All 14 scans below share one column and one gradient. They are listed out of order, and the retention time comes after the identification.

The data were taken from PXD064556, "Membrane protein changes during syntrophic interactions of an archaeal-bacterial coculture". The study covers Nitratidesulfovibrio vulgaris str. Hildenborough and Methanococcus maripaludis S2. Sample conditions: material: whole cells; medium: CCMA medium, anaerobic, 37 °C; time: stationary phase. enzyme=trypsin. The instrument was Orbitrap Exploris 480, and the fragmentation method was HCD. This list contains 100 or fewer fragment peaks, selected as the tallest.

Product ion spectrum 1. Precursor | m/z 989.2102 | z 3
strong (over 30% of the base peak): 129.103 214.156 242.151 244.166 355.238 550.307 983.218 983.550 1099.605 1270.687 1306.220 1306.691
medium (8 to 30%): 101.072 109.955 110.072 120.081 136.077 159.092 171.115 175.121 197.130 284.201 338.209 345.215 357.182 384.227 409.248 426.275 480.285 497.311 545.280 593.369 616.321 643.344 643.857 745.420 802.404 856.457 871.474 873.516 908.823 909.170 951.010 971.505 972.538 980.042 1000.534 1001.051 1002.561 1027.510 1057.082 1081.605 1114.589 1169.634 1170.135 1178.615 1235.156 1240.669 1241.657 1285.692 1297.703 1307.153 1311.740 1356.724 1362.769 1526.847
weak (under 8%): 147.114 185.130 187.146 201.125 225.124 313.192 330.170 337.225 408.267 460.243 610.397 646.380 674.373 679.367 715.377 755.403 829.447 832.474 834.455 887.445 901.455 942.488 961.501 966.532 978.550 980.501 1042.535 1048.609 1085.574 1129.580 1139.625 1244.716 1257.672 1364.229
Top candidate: QLLAALQDIVKDMGLAWPEKATIDTPK
ID confidence: 0.99
Marked peaks: a1 (101.072); y1-H2O (129.103); y1 (147.114); imm. W (159.092); internal GL (171.115); internal LA (185.130); a2 (214.156); b2-NH3 (225.124); b2 (242.151); y2 (244.166); internal ALQ (313.192); internal TID (330.170); b3-H2O (337.225); b3-NH3 (338.209); y3 (345.215); b3 (355.238); internal LQD (357.182); internal AALQ (384.227); b4-H2O (408.267); b4-NH3 (409.248); b4 (426.275); y4 (460.243); b5-NH3 (480.285); b5 (497.311); y10^2 (550.307); b6-NH3 (593.369); b6 (610.397); y11^2 (643.344); b12-NH3^2 (646.380); y6 (674.373); y7 (745.420); y14-NH3^2 (755.403); y15^2 (829.447); b16-NH3^2 (832.474); y8 (873.516); y17-NH3^2 (942.488); y17^2 (951.010); p-H2O^3 (983.218); p-NH3^3 (983.550); y18^2 (1000.534); y9 (1002.561); b10-NH3 (1048.609); y19^2 (1057.082); y10-H2O (1081.605); y10 (1099.605); y20^2 (1114.589); y21-H2O^2 (1169.634); y21-H2O^2 M+1 (1170.135); y21^2 (1178.615); y22^2 (1235.156); b23-H2O^2 (1244.716); y23^2 (1270.687); y11 (1285.692); y24-NH3^2 (1297.703); y24^2 (1306.220); y12 (1356.724); y25^2 (1362.769); y14 (1526.847)
Eluted at 53.9 min

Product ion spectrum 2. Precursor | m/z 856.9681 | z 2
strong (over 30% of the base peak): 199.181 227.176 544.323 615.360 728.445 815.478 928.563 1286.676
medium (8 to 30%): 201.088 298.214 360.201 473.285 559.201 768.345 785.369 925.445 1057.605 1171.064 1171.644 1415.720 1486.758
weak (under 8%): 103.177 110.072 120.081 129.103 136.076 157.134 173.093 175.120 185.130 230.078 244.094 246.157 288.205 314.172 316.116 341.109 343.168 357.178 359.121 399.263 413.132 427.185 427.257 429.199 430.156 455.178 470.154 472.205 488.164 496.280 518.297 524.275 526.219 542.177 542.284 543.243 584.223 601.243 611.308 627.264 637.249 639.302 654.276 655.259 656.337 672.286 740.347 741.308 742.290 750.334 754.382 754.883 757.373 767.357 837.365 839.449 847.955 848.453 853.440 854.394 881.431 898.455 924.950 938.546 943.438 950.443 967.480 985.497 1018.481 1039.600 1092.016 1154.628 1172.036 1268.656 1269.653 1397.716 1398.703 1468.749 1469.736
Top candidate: LLAEDNELSIAAINAR
ID confidence: 0.99
Marked peaks: internal LA-CO (157.134); internal AE-CO (173.093); y1 (175.120); internal LA (185.130); a2 (199.181); internal AE (201.088); b2 (227.176); internal DN (230.078); internal NE (244.094); y2 (246.157); b3 (298.214); internal LAE (314.172); internal AED (316.116); internal EDN-H2O (341.109); internal NEL (357.178); internal EDN (359.121); y3 (360.201); a4 (399.263); b4 (427.257); internal LAED (429.199); internal AEDN (430.156); internal DNEL (472.205); y4 (473.285); internal EDNE (488.164); b5-H2O (524.275); b5 (542.284); y5 (544.323); y6 (615.360); b6-NH3 (639.302); y7 (728.445); a7 (757.373); b7-H2O (767.357); b7-NH3 (768.345); b7 (785.369); y8 (815.478); p-H2O^2 (847.955); p-NH3^2 (848.453); b8-NH3 (881.431); b8 (898.455); y9 (928.563); b9-H2O (967.480); b9 (985.497); y10-H2O (1039.600); y10 (1057.605); y11-NH3 (1154.628); y11 (1171.644); y12-H2O (1268.656); y12-NH3 (1269.653); y12 (1286.676); y13-H2O (1397.716); y13-NH3 (1398.703); y13 (1415.720); y14-H2O (1468.749); y14-NH3 (1469.736); y14 (1486.758)
Eluted at 31.7 min

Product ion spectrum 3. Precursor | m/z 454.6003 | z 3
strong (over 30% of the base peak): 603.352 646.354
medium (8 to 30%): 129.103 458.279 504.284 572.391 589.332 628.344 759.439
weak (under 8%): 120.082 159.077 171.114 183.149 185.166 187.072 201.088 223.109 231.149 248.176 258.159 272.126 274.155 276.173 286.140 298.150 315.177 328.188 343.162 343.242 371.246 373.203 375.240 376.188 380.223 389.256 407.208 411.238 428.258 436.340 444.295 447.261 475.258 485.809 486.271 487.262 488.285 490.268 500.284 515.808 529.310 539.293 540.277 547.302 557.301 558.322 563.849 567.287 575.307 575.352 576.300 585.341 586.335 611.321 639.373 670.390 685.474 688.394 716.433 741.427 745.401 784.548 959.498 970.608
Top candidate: KFLDVLGTRIEA
ID confidence: 0.99
Marked peaks: imm. F (120.082); internal GT (159.077); internal LG (171.114); y2-H2O (201.088); a2 (248.176); b2-H2O (258.159); b2 (276.173); internal GTR (315.177); internal LDV (328.188); b3-H2O (371.246); internal FLD (376.188); y7^2 (380.223); b3 (389.256); internal FLDV (475.258); b4-H2O (486.271); y4 (488.285); internal TRIE (500.284); b4 (504.284); b9^2 (515.808); b5-H2O (585.341); y5 (589.332); b5 (603.352); y6-H2O (628.344); y6 (646.354); b6 (716.433); y7-H2O (741.427); y7 (759.439)
Eluted at 31.9 min

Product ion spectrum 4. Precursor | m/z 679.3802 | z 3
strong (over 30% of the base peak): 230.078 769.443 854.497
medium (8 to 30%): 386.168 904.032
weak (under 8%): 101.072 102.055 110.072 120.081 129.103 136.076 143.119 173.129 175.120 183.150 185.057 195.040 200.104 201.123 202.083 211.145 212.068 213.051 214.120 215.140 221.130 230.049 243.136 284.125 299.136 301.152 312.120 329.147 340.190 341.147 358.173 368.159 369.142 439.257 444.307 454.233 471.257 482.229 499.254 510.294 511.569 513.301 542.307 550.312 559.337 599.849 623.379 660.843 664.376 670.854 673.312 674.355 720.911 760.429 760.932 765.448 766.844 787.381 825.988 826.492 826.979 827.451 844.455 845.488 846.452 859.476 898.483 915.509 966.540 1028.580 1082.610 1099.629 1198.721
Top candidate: DNVGIPIEVAIAAVDDRLR
ID confidence: 0.99
Marked peaks: imm. E (102.055); y1 (175.120); internal IP-CO (183.150); a2 (202.083); internal IP (211.145); b2-H2O (212.068); b2-NH3 (213.051); internal NV (214.120); internal IE-CO (215.140); b2 (230.078); internal IE (243.136); a3 (301.152); b3-NH3 (312.120); b3 (329.147); internal PIE (340.190); a4 (358.173); b4-H2O (368.159); b4-NH3 (369.142); b4 (386.168); internal PIEV (439.257); y3 (444.307); a5 (471.257); b5-NH3 (482.229); b5 (499.254); internal PIEVA (510.294); y4-NH3 (542.307); y10^2 (550.312); y4 (559.337); y11^2 (599.849); internal PIEVAI (623.379); y12^2 (664.376); y5 (674.355); y13^2 (720.911); y14-H2O^2 (760.429); y14-NH3^2 (760.932); y14^2 (769.443); y15^2 (825.988); y15^2 M+1 (826.492); y7-NH3 (827.451); y7 (844.455); y16-H2O^2 (845.488); y16^2 (854.497); y8-NH3 (898.483); y17^2 (904.032); y8 (915.509); y9 (1028.580); y10-NH3 (1082.610); y10 (1099.629)
Eluted at 49.3 min

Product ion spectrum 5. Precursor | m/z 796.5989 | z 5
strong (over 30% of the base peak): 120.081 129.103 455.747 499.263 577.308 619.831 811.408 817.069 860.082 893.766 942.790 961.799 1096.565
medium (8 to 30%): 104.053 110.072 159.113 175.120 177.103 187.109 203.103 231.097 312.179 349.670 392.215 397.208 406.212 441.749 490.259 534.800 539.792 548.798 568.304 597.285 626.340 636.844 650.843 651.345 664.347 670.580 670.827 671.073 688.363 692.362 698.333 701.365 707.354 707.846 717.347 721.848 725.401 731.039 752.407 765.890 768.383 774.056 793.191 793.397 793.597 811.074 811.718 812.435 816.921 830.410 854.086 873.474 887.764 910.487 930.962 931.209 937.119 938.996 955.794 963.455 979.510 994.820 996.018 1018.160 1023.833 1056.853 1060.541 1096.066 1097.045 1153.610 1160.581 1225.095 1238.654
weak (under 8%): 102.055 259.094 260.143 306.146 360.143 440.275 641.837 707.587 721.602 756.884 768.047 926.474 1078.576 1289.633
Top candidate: MKAEHTLVSVGFTEEEAENMLEKHPSELSVGEKHR
ID confidence: 0.99
Marked peaks: imm. E (102.055); imm. M (104.053); imm. H (110.072); imm. F (120.081); internal VS-CO (159.113); y1 (175.120); internal VS (187.109); internal TE-CO (203.103); internal TE (231.097); internal EE (259.094); b2 (260.143); internal GFT (306.146); y2 (312.179); b6^2 (349.670); internal TEE (360.143); b7-H2O^2 (397.208); b7^2 (406.212); y3 (440.275); b8^2 (455.747); b9-H2O^2 (490.259); b9^2 (499.263); b10-H2O^2 (539.792); b10^2 (548.798); b11-H2O^2 (568.304); b11^2 (577.308); b5 (597.285); y11^2 (619.831); y5 (626.340); b12-H2O^2 (641.837); b12^2 (650.843); b12^2 M+1 (651.345); y17^3 (664.347); y12^2 (688.363); b13-H2O^2 (692.362); b6 (698.333); b13^2 (701.365); y18^3 (707.354); y19^3 (731.039); y13^2 (752.407); b14-H2O^2 (756.884); b14^2 (765.890); y20^3 (774.056); p-NH3^5 (793.191); p-NH3^5 M+1 (793.397); p-NH3^5 M+2 (793.597); y7 (812.435); y21^3 (817.069); b15^2 (830.410); y22^3 (860.082); y15^2 (873.474); y23^3 (893.766); b8 (910.487); y16^2 (938.996); y24^3 (942.790); y25^3 (961.799); b9-H2O (979.510); y26^3 (994.820); y17^2 (996.018); y27^3 (1023.833); y28^3 (1056.853); y18^2 (1060.541); b10-H2O (1078.576); y19^2 (1096.066); y19^2 M+1 (1096.565); b11 (1153.610); y20^2 (1160.581); y21^2 (1225.095); y11 (1238.654); y22^2 (1289.633)
Eluted at 28.7 min

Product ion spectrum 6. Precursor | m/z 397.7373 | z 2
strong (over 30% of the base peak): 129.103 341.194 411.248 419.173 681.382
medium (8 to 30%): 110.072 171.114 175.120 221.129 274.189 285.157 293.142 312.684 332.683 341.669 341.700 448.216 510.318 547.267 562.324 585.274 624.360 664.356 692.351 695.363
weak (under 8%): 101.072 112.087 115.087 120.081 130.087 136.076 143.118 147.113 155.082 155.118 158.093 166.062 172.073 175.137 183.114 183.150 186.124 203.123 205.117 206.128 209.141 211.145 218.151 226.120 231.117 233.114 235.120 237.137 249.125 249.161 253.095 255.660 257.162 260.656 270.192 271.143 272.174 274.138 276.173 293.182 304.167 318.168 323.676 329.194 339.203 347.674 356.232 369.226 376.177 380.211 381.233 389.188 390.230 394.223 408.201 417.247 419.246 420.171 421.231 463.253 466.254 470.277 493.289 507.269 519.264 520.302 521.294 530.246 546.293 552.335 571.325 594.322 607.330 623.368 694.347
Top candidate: IGNVHVR
ID confidence: 0.99
Marked peaks: imm. H (110.072); imm. R-NH3 (112.087); a2 (143.118); y1-NH3 (158.093); b2 (171.114); internal GN (172.073); y1 (175.120); internal VH-CO (209.141); internal VH (237.137); y4^2 (255.660); a3 (257.162); internal GNV (271.143); y2 (274.189); b3 (285.157); y5-NH3^2 (304.167); y5^2 (312.684); y6-NH3^2 (332.683); y6^2 (341.194); y3-NH3 (394.223); internal GNVH (408.201); y3 (411.248); y4-NH3 (493.289); y4 (510.318); y5-NH3 (607.330); y5 (624.360); y6-NH3 (664.356); y6 (681.382)
Eluted at 8.5 min

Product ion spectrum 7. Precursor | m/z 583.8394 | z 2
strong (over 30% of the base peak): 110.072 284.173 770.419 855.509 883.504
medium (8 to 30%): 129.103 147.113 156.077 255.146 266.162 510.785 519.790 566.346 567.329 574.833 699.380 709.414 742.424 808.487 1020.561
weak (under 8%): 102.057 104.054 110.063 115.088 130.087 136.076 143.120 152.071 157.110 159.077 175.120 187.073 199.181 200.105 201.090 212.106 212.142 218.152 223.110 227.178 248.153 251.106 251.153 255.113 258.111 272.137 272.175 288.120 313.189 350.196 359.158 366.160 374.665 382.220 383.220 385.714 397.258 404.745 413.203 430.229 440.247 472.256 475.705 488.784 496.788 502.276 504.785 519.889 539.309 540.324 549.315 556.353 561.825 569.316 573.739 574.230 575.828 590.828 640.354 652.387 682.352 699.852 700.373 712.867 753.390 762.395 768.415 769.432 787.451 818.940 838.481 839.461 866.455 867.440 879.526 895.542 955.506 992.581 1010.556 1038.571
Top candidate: RDTVINALHK
ID confidence: 0.99
Marked peaks: imm. H (110.072); y1-H2O (129.103); y1-NH3 (130.087); y1 (147.113); internal LH (251.153); b2-NH3 (255.113); y2-H2O (266.162); b2 (272.137); y2 (284.173); b6^2 (350.196); b7^2 (385.714); y3 (397.258); b4 (472.256); y9-H2O^2 (496.788); b9-NH3^2 (502.276); b9^2 (510.785); b5-H2O (567.329); p-H2O^2 (574.833); b6-NH3 (682.352); b6 (699.380); a7 (742.424); b7-NH3 (753.390); b7 (770.419); a8 (855.509); b8 (883.504); y8 (895.542); y9 (1010.556); b9 (1020.561)
Looks chimeric with: TGEAVGIVQHR (2+), giving b2 (159.077); y1 (175.120); b3 (288.120); b4 (359.158); y4 (539.309); y5 (652.387); y6 (709.414); y7 (808.487); y8 (879.526)
Eluted at 11.5 min

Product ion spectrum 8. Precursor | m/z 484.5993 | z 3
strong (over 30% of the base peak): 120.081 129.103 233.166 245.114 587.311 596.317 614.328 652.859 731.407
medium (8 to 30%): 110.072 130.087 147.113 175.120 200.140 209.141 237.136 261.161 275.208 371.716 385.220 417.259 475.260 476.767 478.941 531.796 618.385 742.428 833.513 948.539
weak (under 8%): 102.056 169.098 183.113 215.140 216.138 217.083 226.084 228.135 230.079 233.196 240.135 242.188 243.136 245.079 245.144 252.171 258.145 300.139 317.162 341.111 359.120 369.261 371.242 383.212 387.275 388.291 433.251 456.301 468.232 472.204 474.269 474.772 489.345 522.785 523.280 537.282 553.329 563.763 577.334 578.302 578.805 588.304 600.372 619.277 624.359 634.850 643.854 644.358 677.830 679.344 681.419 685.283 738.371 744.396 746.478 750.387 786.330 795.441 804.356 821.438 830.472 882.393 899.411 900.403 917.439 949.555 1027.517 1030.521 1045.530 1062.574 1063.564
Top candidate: FIENDSKETLKK
ID confidence: 0.99
Marked peaks: imm. E (102.056); imm. F (120.081); y1-H2O (129.103); y1-NH3 (130.087); y1 (147.113); internal TL (215.140); internal ND (230.079); a2 (233.166); internal KE-H2O (240.135); internal LK (242.188); internal IE (243.136); internal KE (258.145); b2 (261.161); y2 (275.208); internal END-H2O (341.111); internal END (359.120); y3 (388.291); y7^2 (417.259); internal IEND (472.204); y8^2 (474.772); y4 (489.345); y9-H2O^2 (522.785); y9-NH3^2 (523.280); y9^2 (531.796); y10-H2O^2 (587.311); y10^2 (596.317); y5-H2O (600.372); y5 (618.385); b5 (619.277); y11-H2O^2 (643.854); y11^2 (652.859); y6 (746.478); y7 (833.513); y8 (948.539); y9 (1062.574)
Eluted at 9.6 min

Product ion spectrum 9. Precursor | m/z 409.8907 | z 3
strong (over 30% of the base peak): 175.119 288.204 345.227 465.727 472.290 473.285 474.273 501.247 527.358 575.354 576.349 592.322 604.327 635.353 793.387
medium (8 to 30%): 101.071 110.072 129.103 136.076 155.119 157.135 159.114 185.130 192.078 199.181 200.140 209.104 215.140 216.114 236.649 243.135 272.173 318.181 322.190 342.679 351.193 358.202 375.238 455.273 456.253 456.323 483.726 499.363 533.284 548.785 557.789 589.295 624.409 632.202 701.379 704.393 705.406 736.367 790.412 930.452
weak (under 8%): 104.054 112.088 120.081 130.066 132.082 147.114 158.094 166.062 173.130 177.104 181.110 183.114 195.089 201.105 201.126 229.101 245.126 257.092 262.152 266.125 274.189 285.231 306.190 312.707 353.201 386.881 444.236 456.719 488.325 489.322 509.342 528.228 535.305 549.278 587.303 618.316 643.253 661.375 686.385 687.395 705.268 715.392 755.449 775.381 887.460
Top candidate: LLAHGFDGEIR
ID confidence: 0.99
Marked peaks: imm. H (110.072); imm. R-NH3 (112.088); imm. F (120.081); y1-NH3 (158.094); y1 (175.119); a2 (199.181); internal AHG (266.125); y2 (288.204); internal LAH (322.190); y4-H2O (456.253); y8-H2O^2 (456.719); y8^2 (465.727); y4 (474.273); y9^2 (501.247); y10-H2O^2 (548.785); y10-NH3^2 (549.278); y10^2 (557.789); y5 (589.295); y6 (736.367); y7-H2O (775.381); y7 (793.387); y8 (930.452)
Looks chimeric with: KITLAPMQAVR (3+), giving y2 (274.189); y3 (345.227); b4 (456.323); y4 (473.285); b5 (527.358); y5 (604.327); b6 (624.409); y6 (701.379); b7 (755.449)
Eluted at 21.1 min

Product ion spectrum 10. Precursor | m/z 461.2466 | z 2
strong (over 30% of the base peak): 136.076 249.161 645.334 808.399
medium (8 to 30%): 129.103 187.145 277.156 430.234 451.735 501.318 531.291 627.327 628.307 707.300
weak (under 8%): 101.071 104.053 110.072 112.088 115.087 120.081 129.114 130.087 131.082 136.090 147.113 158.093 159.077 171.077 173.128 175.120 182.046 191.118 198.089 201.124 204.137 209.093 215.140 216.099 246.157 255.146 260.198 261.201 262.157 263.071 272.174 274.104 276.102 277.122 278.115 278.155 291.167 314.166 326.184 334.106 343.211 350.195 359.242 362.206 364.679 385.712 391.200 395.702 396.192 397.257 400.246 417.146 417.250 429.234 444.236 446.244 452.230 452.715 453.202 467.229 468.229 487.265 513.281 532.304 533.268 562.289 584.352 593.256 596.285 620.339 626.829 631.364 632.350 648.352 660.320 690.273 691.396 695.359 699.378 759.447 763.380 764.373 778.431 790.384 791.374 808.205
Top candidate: IYNTSAPR
ID confidence: 0.99
Marked peaks: imm. R-NH3 (112.088); imm. R (129.114); imm. Y (136.076); y1-NH3 (158.093); y1 (175.120); internal NT-H2O (198.089); internal NT (216.099); a2 (249.161); y2-NH3 (255.146); y2 (272.174); b2 (277.156); internal YN (278.115); y6-H2O^2 (314.166); y3-NH3 (326.184); y3 (343.211); b3 (391.200); y7-H2O^2 (395.702); y7-NH3^2 (396.192); y5-H2O (513.281); y5 (531.291); y6-H2O (627.327); y6-NH3 (628.307); y6 (645.334); y7-H2O (790.384); y7-NH3 (791.374); y7 (808.399)
Looks chimeric with: SADM[+15.9949]AALAR (2+), giving b2 (159.077); y2 (246.157); b3 (274.104); y3 (359.242); y5 (501.318); y6 (648.352); y7 (763.380)
Eluted at 9.9 min

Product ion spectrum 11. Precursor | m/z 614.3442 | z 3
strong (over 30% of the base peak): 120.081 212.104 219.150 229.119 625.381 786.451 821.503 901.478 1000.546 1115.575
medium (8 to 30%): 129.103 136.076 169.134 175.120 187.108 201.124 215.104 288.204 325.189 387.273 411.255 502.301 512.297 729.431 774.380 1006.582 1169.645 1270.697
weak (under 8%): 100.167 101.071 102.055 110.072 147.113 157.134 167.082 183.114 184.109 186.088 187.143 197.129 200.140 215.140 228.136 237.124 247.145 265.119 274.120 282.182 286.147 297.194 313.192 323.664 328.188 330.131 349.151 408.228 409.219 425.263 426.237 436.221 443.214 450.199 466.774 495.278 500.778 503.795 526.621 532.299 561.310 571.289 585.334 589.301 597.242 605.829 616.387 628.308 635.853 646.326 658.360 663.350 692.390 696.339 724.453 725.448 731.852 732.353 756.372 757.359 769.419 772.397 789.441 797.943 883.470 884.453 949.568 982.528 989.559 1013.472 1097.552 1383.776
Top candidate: FVPNITYGQPVISHLR
ID confidence: 0.99
Marked peaks: imm. Q (101.071); imm. H (110.072); imm. F (120.081); imm. Y (136.076); y1 (175.120); a2 (219.150); b2 (247.145); y2 (288.204); y5^2 (313.192); internal PNI (325.189); internal YGQ (349.151); y7^2 (411.255); y3 (425.263); internal PNIT (426.237); internal TYGQ (450.199); y8-NH3^2 (466.774); y9-NH3^2 (495.278); y9^2 (503.795); y4 (512.297); y14^3 (532.299); y10^2 (585.334); internal PNITY (589.301); y5 (625.381); y11^2 (635.853); internal PNITYG (646.326); y12^2 (692.390); y6 (724.453); y14^2 (797.943); y7 (821.503); y8 (949.568); y9-NH3 (989.559); y9 (1006.582); y10 (1169.645); y11 (1270.697); y12 (1383.776)
Looks chimeric with: LDVDGNLDVLR (2+), giving b2 (229.119); b3 (328.188); y3 (387.273); b4 (443.214); y4 (502.301); y6 (729.431); y7 (786.451); y8 (901.478); y9 (1000.546); y10 (1115.575)
Eluted at 30.0 min

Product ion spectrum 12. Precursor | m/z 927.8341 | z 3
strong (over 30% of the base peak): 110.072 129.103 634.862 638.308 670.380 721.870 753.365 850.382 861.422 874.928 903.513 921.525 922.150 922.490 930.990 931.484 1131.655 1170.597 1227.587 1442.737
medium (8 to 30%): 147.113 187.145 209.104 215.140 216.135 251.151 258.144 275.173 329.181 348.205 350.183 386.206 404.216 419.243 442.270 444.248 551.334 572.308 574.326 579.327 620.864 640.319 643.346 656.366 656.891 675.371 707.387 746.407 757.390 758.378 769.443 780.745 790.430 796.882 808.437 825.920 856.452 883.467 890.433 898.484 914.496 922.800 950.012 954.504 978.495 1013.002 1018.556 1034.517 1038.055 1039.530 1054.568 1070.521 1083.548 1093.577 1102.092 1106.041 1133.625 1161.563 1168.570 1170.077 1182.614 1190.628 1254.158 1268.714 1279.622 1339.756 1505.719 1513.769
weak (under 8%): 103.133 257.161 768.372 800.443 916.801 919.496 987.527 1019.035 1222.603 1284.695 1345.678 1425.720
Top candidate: TLNLHQTIPLHAPYVEAHATGIEQK
ID confidence: 0.99
Marked peaks: imm. H (110.072); y1-H2O (129.103); y1 (147.113); a2 (187.145); internal HA (209.104); b2 (215.140); internal LH (251.151); y2-H2O (257.161); y2-NH3 (258.144); y2 (275.173); b3 (329.181); internal PLH (348.205); y3-H2O (386.206); y3 (404.216); internal PLHA (419.243); b4 (442.270); a5 (551.334); y5 (574.326); b5 (579.327); b11^2 (634.862); b12^2 (670.380); y6 (675.371); b6 (707.387); y13^2 (721.870); y7 (746.407); y14^2 (757.390); b7-H2O (790.430); b14^2 (800.443); b7 (808.437); y15^2 (825.920); y23^3 (856.452); y8 (883.467); b8-H2O (903.513); b16^2 (914.496); b8 (921.525); p-NH3^3 (922.150); p-NH3^3 M+1 (922.490); y17^2 (930.990); y17^2 M+1 (931.484); b17^2 (950.012); y9 (954.504); y18^2 (987.527); y19^2 (1038.055); y10 (1083.548); y20-NH3^2 (1093.577); y20^2 (1102.092); b10 (1131.655); y11 (1182.614); b23^2 (1254.158); b11 (1268.714); b12 (1339.756); y12 (1345.678); y13-NH3 (1425.720); y13 (1442.737); y14 (1513.769)
Looks chimeric with: LSKDQADYIGVSPEGPFKPDHYRY (3+), giving b4 (444.248); b5 (572.308); y4 (638.308); b6 (643.346); b9 (1034.517); y9 (1222.603); y10 (1279.622); y12 (1505.719)
Eluted at 25.7 min

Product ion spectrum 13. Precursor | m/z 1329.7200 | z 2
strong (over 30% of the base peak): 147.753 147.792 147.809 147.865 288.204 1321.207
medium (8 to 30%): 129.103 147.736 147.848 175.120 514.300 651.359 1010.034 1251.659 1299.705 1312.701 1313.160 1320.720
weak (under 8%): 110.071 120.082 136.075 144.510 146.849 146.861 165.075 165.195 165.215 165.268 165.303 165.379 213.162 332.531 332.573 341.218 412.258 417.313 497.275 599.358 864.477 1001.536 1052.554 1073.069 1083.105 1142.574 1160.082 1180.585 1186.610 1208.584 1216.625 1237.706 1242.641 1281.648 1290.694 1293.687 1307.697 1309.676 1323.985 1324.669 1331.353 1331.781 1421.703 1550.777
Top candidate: LINAVENVVREQLQGMAAAHPELR
ID confidence: 0.99
Marked peaks: imm. H (110.071); y1 (175.120); y2 (288.204); b3 (341.218); b4 (412.258); y4-NH3 (497.275); y4 (514.300); y5 (651.359); y8 (864.477); y18^2 (1010.034); b20^2 (1073.069); y11 (1180.585); y22^2 (1216.625); b11 (1237.706); y12 (1293.687); p-H2O^2 (1320.720); p-NH3^2 (1321.207); y14 (1550.777)
Eluted at 40.3 min

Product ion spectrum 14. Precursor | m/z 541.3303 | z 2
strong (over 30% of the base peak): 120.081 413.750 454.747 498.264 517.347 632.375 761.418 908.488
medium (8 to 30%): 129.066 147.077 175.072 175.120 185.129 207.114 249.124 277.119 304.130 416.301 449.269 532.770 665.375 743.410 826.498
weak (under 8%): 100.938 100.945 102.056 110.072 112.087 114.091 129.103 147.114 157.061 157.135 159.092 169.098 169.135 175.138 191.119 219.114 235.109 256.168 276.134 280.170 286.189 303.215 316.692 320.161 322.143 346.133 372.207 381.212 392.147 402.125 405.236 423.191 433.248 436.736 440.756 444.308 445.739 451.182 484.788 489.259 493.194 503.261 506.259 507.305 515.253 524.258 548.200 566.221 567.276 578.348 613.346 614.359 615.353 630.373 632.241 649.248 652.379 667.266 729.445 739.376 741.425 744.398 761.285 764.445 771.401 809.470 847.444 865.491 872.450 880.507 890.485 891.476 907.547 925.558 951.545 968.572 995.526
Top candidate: IAAPVGELRR
ID confidence: 0.99
Marked peaks: imm. E (102.056); imm. R-NH3 (112.087); a2 (157.135); y1 (175.120); b2 (185.129); b3 (256.168); y7-NH3^2 (405.236); y7^2 (413.750); y8-NH3^2 (440.756); y3 (444.308); y8^2 (449.269); y9^2 (484.788); y5-NH3 (613.346); y5 (630.373); y6 (729.445); y7-NH3 (809.470); y7 (826.498); y8-NH3 (880.507); b9 (907.547); y9-NH3 (951.545); y9 (968.572)
Looks chimeric with: SSFEDTLKR (2+), giving b2 (175.072); y2 (303.215); b3 (322.143); y3 (416.301); y4 (517.347); y5 (632.375); b6 (667.266); y6 (761.418); y7 (908.488); y8 (995.526)
Eluted at 15.5 min